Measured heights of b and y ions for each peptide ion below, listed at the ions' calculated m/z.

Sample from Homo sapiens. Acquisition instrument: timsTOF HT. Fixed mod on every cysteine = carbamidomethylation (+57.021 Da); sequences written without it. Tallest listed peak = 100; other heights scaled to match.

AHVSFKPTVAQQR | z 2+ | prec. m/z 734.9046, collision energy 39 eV
209.103 71 b2
308.172 49 b3
395.204 58 b4
431.236 68 y3
502.273 27 y4
542.272 100 b5
670.367 43 b6
702.389 44 y6
799.442 67 y7
868.468 81 b8
927.537 54 y8
967.536 33 b9
1074.605 52 y9
1161.637 62 y10
1260.706 45 y11

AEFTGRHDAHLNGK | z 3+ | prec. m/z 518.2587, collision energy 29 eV
318.177 75 y3
431.261 55 y4
446.225 60 y8++
552.786 69 y10++
568.320 33 y5
603.310 49 y11++
618.299 100 b11++
639.357 58 y6
662.326 38 b6
676.845 63 y12++
741.366 42 y13++
754.384 26 y7
891.443 52 y8
914.411 53 b8
985.449 39 b9

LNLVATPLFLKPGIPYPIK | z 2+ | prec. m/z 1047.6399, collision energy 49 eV
228.134 56 b2
260.197 20 y2
341.218 44 b3
357.250 69 y3
440.287 62 b4
511.324 100 b5
520.313 22 y4
612.372 34 b6
617.366 75 y5
709.424 27 b7
730.450 41 y6
787.471 24 y7
822.508 25 b8
884.524 75 y8
969.577 22 b9
1012.619 27 y9
1082.661 45 b10
1125.703 25 y10
1210.756 24 b11
1272.771 36 y11
1364.830 32 b13
1477.914 62 b14
1482.908 43 y13
1583.956 24 y14
1654.993 53 y15

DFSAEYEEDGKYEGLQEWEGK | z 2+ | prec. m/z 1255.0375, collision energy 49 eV
333.177 46 y3
519.256 60 y4
550.214 61 b5
648.299 50 y5
713.278 85 b6
946.463 98 y8
1238.569 100 y10
1423.685 43 y12

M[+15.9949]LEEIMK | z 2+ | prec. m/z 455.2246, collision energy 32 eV
261.127 28 b2
278.153 16 y2
390.169 33 b3
391.237 47 y3
519.212 23 b4
520.280 76 y4
649.323 100 y5
762.407 41 y6

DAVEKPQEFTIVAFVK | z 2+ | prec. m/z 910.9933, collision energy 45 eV
246.181 40 y2
286.140 52 b3
393.250 58 y3
415.182 25 b4
464.287 63 y4
543.277 94 b5
563.355 63 y5
640.330 43 b6
676.439 52 y6
768.389 21 b7
777.487 50 y7
897.431 58 b8
924.555 39 y8
1044.500 37 b9
1053.598 52 y9
1145.547 39 b10
1181.656 31 y10
1258.631 28 b11
1278.709 100 y11
1406.804 24 y12
1428.737 20 b13
1575.805 26 b14

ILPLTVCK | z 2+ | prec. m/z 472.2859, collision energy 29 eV
307.143 39 y2
324.228 67 b3
406.212 75 y3
507.260 87 y4
620.344 100 y5
717.396 66 y6

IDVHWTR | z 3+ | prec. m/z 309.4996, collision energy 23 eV
276.167 56 y2
300.156 31 y4++
462.246 100 y3
599.305 45 y4
698.373 30 y5

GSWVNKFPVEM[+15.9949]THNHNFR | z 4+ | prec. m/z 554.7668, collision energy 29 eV
322.187 69 y2
436.230 57 y3
458.737 67 b8++
463.223 71 y7++
536.741 81 y8++
573.289 75 y4
601.262 69 y9++
650.796 100 y10++
687.332 72 y5
699.323 56 y11++
772.857 62 y12++
824.391 44 y6

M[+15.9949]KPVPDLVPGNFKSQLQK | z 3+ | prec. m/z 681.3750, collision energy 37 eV
276.138 64 b2
388.255 82 y3
472.259 53 b4
496.780 53 y8++
525.786 88 b10++
573.817 54 y10++
603.346 38 y5
623.351 74 y11++
656.342 76 b12++
684.339 69 b6
731.441 49 y6
785.933 79 y14++
797.423 62 b7
878.509 100 y7
896.491 52 b8
1049.574 26 y9
1050.565 62 b10
1146.627 38 y10

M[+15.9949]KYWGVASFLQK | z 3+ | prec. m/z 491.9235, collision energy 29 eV
388.255 65 y3
535.324 100 y4
622.356 54 y5
682.302 54 b5
693.393 54 y6
849.483 51 y8